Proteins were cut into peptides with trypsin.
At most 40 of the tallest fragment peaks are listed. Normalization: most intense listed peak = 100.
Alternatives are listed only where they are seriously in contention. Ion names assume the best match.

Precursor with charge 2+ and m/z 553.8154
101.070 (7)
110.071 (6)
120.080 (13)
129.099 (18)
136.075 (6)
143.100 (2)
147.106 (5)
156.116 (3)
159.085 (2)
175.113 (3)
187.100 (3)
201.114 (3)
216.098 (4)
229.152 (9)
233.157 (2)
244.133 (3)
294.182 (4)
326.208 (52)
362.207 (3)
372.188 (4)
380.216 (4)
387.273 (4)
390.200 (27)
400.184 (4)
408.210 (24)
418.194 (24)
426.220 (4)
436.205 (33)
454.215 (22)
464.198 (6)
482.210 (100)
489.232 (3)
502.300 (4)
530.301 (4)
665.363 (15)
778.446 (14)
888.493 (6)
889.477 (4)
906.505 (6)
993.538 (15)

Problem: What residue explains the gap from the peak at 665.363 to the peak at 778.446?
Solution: Subtraction gives 113.083, which matches the residue mass of leucine or isoleucine (L/I) (113.084).

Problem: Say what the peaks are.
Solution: 387.273 (y3 +IVR), 502.300 (y4 +D), 665.363 (y5 +Y), 778.446 (y6 +L), 906.505 (y7 +Q), 993.538 (y8 +S), 888.493 (y7-18), 889.477 (y7-17), 101.070 (imm Q), 136.075 (imm Y)

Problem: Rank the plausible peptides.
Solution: ISQLYDIVR
ID confidence: 90%
Lower-ranked matches: LSQLYDIVR (5%)

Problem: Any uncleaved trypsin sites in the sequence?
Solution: None.

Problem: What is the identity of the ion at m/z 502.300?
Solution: m/z 502.300: y4, the last 4 residues (DIVR), charge 1+.

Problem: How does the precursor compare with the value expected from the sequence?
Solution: From the calculated m/z, 553.8139, an error of +2.8 ppm follows.

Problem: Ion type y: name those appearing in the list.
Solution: y3, y4, y5, y6, y7 and y8.